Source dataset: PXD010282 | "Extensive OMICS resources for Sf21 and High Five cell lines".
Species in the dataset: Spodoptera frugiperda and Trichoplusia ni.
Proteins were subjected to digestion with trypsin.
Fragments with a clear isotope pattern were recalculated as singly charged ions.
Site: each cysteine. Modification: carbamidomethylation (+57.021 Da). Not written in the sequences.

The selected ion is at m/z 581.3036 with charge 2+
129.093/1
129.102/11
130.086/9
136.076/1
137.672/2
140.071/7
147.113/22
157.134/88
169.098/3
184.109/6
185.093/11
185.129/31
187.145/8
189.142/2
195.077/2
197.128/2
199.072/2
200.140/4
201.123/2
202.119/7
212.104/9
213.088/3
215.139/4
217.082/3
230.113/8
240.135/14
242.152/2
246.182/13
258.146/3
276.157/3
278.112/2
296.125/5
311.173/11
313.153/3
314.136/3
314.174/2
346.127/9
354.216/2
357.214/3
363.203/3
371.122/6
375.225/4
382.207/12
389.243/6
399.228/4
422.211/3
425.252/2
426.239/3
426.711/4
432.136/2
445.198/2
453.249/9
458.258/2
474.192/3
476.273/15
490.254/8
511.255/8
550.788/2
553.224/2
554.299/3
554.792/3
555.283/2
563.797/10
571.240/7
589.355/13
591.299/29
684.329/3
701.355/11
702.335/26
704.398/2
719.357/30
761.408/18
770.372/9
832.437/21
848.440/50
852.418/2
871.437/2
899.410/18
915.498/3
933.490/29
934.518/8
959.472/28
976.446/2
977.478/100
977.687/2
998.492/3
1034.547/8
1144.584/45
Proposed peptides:
- AIESGDLSLEK | 0.99
Mods: none
Elemental formula: C49H84N12O20
Calculated mass: 1160.5925 Da
Cleavages seen: 8 of 10
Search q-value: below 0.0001
Order not fixed by the main ion series: A1-I2, G5-D6
Assigned peaks: y1-H2O+ (129.102), y1-NH3+ (130.086), y1+ (147.113), a2+ (157.134), b2+ (185.129), internal-ES-H2O (199.072), internal-LS (201.123), internal-ES (217.082), y2-H2O+ (258.146), y2+ (276.157), b3+ (314.174), y3+ (389.243), y4-H2O+ (458.258), y4+ (476.273), y5+ (589.355), y7+ (761.408), y8+ (848.440), y9-H2O+ (959.472), y9+ (977.478)